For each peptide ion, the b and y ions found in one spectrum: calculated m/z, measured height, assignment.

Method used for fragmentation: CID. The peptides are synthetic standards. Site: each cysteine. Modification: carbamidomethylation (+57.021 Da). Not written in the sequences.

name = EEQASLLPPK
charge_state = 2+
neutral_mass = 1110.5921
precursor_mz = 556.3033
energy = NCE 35
244.166,3 <y2>
259.092,1 <b2>
284.197,1 <y5++>
341.218,100 <y3>
363.231,1 <y7++>
387.151,1 <b3>
427.261,2 <y8++>
454.302,8 <y4>
458.188,1 <b4>
491.782,1 <y9++>
545.220,1 <b5>
567.386,4 <y5>
654.419,8 <y6>
658.304,2 <b6>
725.456,5 <y7>
771.388,25 <b7>
853.514,4 <y8>
868.441,1 <b8>
965.494,1 <b9>
982.557,1 <y9>

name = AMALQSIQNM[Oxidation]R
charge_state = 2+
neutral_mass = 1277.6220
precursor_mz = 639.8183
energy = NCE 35
203.085,6 <b2>
274.122,21 <b3>
322.154,7 <y2>
339.174,1 <y5++>
387.206,22 <b4>
436.197,47 <y3>
446.719,7 <y7++>
503.261,22 <y8++>
515.265,29 <b5>
538.779,31 <y9++>
564.256,78 <y4>
602.297,13 <b6>
604.300,5 <y10++>
677.340,27 <y5>
715.381,23 <b7>
764.372,100 <y6>
843.439,23 <b8>
892.431,65 <y7>
957.482,8 <b9>
1005.515,9 <y8>
1076.552,9 <y9>
1104.518,6 <b10>

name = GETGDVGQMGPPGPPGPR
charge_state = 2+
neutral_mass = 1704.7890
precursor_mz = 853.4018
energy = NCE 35
272.172,1 <y2>
288.119,1 <b3>
329.193,1 <y3>
345.140,2 <b4>
416.227,1 <y9++>
426.246,3 <y4>
460.167,2 <b5>
523.299,19 <y5>
545.777,1 <y11++>
559.236,16 <b6>
574.287,1 <y12++>
580.320,7 <y6>
616.257,3 <b7>
623.822,6 <y13++>
677.373,14 <y7>
681.335,3 <y14++>
709.846,9 <y15++>
744.316,16 <b8>
760.370,23 <y16++>
774.426,97 <y8>
831.447,100 <y9>
875.356,24 <b9>
932.378,29 <b10>
962.488,61 <y10>
1029.431,3 <b11>
1090.546,12 <y11>
1126.483,2 <b12>
1147.568,74 <y12>
1183.505,11 <b13>
1246.636,11 <y13>
1280.558,3 <b14>
1361.663,2 <y14>
1418.685,1 <y15>
1531.685,1 <b17>

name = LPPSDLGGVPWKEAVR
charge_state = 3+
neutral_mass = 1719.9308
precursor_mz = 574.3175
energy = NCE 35
173.116,1 <y3++>
175.119,1 <y1>
211.144,4 <b2>
274.187,1 <y2>
301.685,1 <y5++>
308.197,1 <b3>
345.224,1 <y3>
395.229,1 <b4>
443.251,2 <y7++>
474.267,1 <y4>
510.256,1 <b5>
521.296,1 <y9++>
549.806,9 <y10++>
606.348,2 <y11++>
623.340,1 <b6>
624.343,1 <b12++>
663.862,1 <y12++>
680.361,1 <b7>
688.864,1 <b13++>
707.378,2 <y13++>
724.383,1 <b14++>
737.383,1 <b8>
755.904,100 <y14++>
773.917,1 <b15++>
788.441,1 <y6>
804.431,4 <y15++>
836.451,1 <b9>
885.494,1 <y7>
933.504,1 <b10>
984.562,1 <y8>
1041.584,1 <y9>
1098.605,1 <y10>
1119.583,1 <b11>
1413.749,1 <y13>

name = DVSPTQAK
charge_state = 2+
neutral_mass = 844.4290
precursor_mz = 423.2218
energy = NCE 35
147.113,2 <y1>
215.103,40 <b2>
218.150,2 <y2>
224.132,1 <y4++>
272.658,3 <y5++>
302.135,13 <b3>
316.174,10 <y6++>
346.208,10 <y3>
365.708,2 <y7++>
447.256,2 <y4>
500.235,1 <b5>
544.309,23 <y5>
628.294,1 <b6>
631.341,100 <y6>
699.331,1 <b7>
730.409,1 <y7>

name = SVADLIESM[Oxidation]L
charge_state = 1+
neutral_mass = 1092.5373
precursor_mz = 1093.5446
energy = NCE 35
366.169,9 <y3>
373.172,3 <b4>
486.256,15 <b5>
495.212,16 <y4>
599.340,42 <b6>
608.296,38 <y5>
721.380,13 <y6>
728.383,55 <b7>
815.415,63 <b8>
836.407,12 <y7>
907.444,30 <y8>
962.450,100 <b9>
1006.513,1 <y9>

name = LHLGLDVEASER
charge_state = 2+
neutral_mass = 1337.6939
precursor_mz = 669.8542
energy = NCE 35
251.150,45 <b2>
304.162,1 <y2>
325.187,2 <b6++>
345.674,1 <y6++>
364.234,35 <b3>
391.194,12 <y3>
403.188,1 <y7++>
421.256,6 <b4>
439.243,1 <b8++>
462.231,9 <y4>
488.241,1 <y9++>
518.277,1 <b10++>
534.340,14 <b5>
544.783,2 <y10++>
582.798,2 <b11++>
591.273,10 <y5>
613.312,34 <y11++>
649.367,29 <b6>
690.342,17 <y6>
748.435,9 <b7>
805.369,24 <y7>
877.478,7 <b8>
918.453,8 <y8>
948.515,15 <b9>
975.474,69 <y9>
1035.547,1 <b10>
1088.558,100 <y10>
1164.589,2 <b11>
1225.617,1 <y11>